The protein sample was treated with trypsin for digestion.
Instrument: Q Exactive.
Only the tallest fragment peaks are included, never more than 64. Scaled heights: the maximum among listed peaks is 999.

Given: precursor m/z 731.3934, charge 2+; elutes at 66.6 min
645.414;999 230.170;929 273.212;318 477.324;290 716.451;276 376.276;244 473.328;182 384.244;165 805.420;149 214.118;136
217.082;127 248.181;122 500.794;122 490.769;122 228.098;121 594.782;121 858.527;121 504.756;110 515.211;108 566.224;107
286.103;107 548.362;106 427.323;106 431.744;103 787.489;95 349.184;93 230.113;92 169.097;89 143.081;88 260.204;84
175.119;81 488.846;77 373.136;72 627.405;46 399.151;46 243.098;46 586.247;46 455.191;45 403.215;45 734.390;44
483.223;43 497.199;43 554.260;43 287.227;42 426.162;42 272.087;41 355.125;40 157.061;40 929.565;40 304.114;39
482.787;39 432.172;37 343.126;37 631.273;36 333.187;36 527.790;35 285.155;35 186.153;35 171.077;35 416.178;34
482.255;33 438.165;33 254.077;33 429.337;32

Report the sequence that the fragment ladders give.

The precursor, m/z 731.3934 with charge state 2+, has neutral mass 1460.772 Da.

y ladder (C-terminus first), start = water + proton (19.018):
y1 376.276: +357.258 = K(+229.16)
y2 477.324: +101.048 = T
y3 548.362: +71.038 = A
y4 645.414: +97.052 = P
y5 716.451: +71.037 = A
y6 787.489: +71.038 = A
y7 858.527: +71.038 = A
y8 929.565: +71.038 = A
Difference between MH+ and the last y ion: 532.21 = an unread stretch

Take a proton (1.007) as the start and read the b series from the N-terminus:
b2 217.082: +216.075 = possibly C + L/I, or D + T, or E + S (order not shown)
b3 304.114: +87.032 = S

b 304.114 plus y 929.565 differs from the neutral mass plus two protons by 229.11 = possibly Q + T (order not shown)

So far the sequence reads [216.075 Da]S[229.11 Da]AAAAPATK[TMT6plex], with masses in place of the unread parts.

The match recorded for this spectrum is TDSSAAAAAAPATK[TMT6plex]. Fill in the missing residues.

The gap of 216.075 is TD, calculated 216.075.
The gap of 229.11 is SAA, calculated 229.106.
Its calculated mass is 1460.767 Da, and the precursor gives 1460.772.

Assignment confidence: 99%
Annotation: {"214.118": "AAA internal", "217.082": "b(2)", "230.113": "SAA internal", "230.170": "whole tag", "285.155": "AAAA internal", "286.103": "b(3)-H2O", "304.114": "b(3)", "373.136": "b(4)-H2O", "376.276": "y(1)", "477.324": "y(2)", "515.211": "b(6)-H2O", "548.362": "y(3)", "586.247": "b(7)-H2O", "627.405": "y(4)-H2O", "645.414": "y(4)", "716.451": "y(5)", "787.489": "y(6)", "858.527": "y(7)", "929.565": "y(8)"}